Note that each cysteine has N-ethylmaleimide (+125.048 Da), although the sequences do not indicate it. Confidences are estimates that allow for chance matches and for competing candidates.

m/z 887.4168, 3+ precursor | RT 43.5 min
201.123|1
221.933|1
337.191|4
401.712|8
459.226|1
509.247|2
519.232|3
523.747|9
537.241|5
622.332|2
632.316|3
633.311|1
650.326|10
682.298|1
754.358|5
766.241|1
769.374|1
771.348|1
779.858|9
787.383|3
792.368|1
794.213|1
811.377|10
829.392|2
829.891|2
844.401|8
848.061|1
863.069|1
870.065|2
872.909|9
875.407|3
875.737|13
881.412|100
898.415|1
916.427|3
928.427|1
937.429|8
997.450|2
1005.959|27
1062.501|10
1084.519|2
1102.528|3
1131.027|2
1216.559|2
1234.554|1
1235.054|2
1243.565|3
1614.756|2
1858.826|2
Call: EVGNHLHESVPVSNDEDENRVER (confident, 99%)
Mods: none
Precursor error: +2.4 ppm
Matched intensity: 90%
Bonds covered: 15 of 22
Taxon: Drosophila melanogaster
Order not shown by the fragments: P11-D15, N19-E22
Peak assignments:
| m/z | ion |
|---|---|
| 201.123 | a2 |
| 337.191 | y5++ |
| 401.712 | y6++ |
| 459.226 | y7++ |
| 509.247 | a5 |
| 519.232 | b5-H2O |
| 523.747 | y8++ |
| 537.241 | b5 |
| 622.332 | a6 |
| 632.316 | b6-H2O |
| 650.326 | b6 |
| 769.374 | b7-H2O |
| 771.348 | y13-NH3++ |
| 779.858 | y13++ |
| 787.383 | b7 |
| 792.368 | y20+++ |
| 811.377 | y21+++ |
| 829.392 | y14++ |
| 829.891 | y14++ iso1 |
| 844.401 | y22+++ |
| 872.909 | y15++ |
| 881.412 | p-H2O+++ |
| 898.415 | b8-H2O |
| 916.427 | b8 |
| 928.427 | y16-H2O++ |
| 937.429 | y16++ |
| 997.450 | y17-NH3++ |
| 1005.959 | y17++ |
| 1062.501 | y18++ |
| 1084.519 | b10-H2O |
| 1102.528 | b10 |
| 1131.027 | y19++ |
| 1216.559 | y21++ |
| 1234.554 | b22-H2O++ |
| 1235.054 | b22-NH3++ |
| 1243.565 | b22++ |
| 1614.756 | b15 |
| 1858.826 | b17 |

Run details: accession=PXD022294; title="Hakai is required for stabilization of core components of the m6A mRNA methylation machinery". This sample is of Drosophila melanogaster origin. Sample conditions: strain: S2R+; material: cells; silac mix: Hakai knockdown (heavy) vs lacZ control knockdown (light), forward. Peptides were produced with trypsin as the protease. The instrument was Q Exactive Plus, and the fragmentation method was HCD.